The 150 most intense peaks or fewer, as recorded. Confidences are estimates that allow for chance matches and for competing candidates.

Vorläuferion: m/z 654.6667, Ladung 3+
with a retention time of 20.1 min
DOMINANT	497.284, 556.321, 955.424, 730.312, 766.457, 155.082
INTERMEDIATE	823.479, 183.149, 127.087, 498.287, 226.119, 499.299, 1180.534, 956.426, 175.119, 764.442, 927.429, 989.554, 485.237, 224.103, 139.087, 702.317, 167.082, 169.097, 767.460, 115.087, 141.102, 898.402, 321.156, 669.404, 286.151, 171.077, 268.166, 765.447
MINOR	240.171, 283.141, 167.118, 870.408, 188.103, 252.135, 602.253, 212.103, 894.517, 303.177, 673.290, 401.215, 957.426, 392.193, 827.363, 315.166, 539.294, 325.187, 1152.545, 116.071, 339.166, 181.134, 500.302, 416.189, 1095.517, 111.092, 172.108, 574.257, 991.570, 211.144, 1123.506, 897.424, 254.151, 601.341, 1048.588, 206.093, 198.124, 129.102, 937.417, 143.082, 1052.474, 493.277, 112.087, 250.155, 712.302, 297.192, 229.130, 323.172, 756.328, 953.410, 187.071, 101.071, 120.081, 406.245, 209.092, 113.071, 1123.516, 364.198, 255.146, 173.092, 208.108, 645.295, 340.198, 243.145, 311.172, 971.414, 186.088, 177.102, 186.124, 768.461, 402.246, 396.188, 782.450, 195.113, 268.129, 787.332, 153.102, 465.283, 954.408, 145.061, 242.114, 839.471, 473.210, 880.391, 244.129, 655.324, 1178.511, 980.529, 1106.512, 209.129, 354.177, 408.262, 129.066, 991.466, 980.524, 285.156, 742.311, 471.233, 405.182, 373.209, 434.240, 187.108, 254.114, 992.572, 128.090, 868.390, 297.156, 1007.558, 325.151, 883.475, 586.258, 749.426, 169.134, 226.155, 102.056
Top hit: SGDRGEAGPAGP[+15.9949]AGPIGPVGAR
Posterior probability: 70%
Measured neutral mass: 1960.978 Da
Explained peaks:
175.119 y1
303.177 y3
402.246 y4
499.299 y5
250.155 y5 2+
556.321 y6
669.404 y7
766.457 y8
823.479 y9
894.517 y10
1007.558 y11
145.061 b2
416.189 b4
473.210 b5
602.253 b6
673.290 b7
730.312 b8
827.363 b9
898.402 b10
955.424 b11
229.130 y2-NH3
286.151 y3-NH3
539.294 y6-NH3
749.426 y8-NH3
712.302 b8-H2O
405.182 b9-H2O 2+
880.391 b10-H2O
937.417 b11-H2O
1178.511 b14-H2O
574.257 a6
645.295 a7
702.317 a8
870.408 a10
927.429 a11
226.119 AGP internal
242.114 AGP[+15.9949] internal
254.151 GPV internal
268.166 GPI internal
283.141 GPAG internal
297.156 AGPA internal
311.172 GPVG internal
325.187 GPIG internal
339.166 PAGP[+15.9949] internal
102.056 Imm-E
112.087 Imm-R-NH3
500.302 y5 isotope
767.460 y8 isotope
768.461 y8 2nd isotope
956.426 b11 isotope
957.426 b11 2nd isotope

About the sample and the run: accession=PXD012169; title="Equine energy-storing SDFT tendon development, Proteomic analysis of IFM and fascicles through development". organism=Equus caballus. Recorded for this sample: material: superficial digital flexor tendon fascicles; time: 1-2 years. Digestion: trypsin. Spectrometer: Q Exactive.